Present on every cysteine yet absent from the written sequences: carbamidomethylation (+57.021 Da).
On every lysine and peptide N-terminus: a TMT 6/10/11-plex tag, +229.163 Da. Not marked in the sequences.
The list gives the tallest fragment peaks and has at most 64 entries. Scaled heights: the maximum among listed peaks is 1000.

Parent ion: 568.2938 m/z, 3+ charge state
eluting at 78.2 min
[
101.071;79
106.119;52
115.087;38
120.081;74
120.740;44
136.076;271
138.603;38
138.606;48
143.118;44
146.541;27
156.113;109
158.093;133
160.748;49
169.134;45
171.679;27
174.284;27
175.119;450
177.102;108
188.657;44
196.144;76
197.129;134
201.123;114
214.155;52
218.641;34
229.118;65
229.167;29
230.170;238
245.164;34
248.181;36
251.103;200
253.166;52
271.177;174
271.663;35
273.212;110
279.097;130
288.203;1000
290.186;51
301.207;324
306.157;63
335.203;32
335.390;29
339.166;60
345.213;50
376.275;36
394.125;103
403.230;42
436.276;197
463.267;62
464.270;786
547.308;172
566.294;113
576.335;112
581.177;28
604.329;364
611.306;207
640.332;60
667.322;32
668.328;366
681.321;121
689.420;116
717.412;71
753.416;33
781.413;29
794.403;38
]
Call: AYM[Oxidation]GLQIDYDLR (prob. 99%)
Elemental formula: C73[13C]4H120N17[15N]O23S | Monoisotopic mass: 1701.8599 Da | Explained intensity: 76% | Backbone bonds with an ion: 11 of 11 | Neutral mass: 1701.860 Da | Order taken from the database: none
Peak annotations:
y2: 288.203
b2: 464.270
y1: 175.119
b4: 668.328
b4-CH4SO: 604.329
b1: 301.207
imm. Y: 136.076
cleaved tag: 230.170
b3: 611.306
DY-CO internal: 251.103
a2: 436.276
y2-NH3: 271.177
b3-CH4SO: 547.308
y1-NH3: 158.093
DY internal: 279.097
y5: 681.321
ID-CO internal: 201.123
y4: 566.294
a1: 273.212
DYD internal: 394.125
imm. Q: 101.071
b5-CH4SO: 717.412
ID internal: 229.118
a4: 640.332
y3: 403.230
y6: 794.403
a5: 753.416
b5: 781.413

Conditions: Sample origin: Drosophila melanogaster. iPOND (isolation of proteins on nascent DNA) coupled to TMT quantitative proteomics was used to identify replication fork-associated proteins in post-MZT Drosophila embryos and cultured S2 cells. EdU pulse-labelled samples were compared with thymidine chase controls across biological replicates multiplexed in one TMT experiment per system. Sample details: material: whole embryos; time: 3-5 h after egg laying (post-MZT); extract: iPOND streptavidin pull-down of EdU-labelled nascent chromatin; multiplexed conditions: EdU pulse and thymidine chase replicates. The digestion used trypsin. Which fragmentation method? HCD.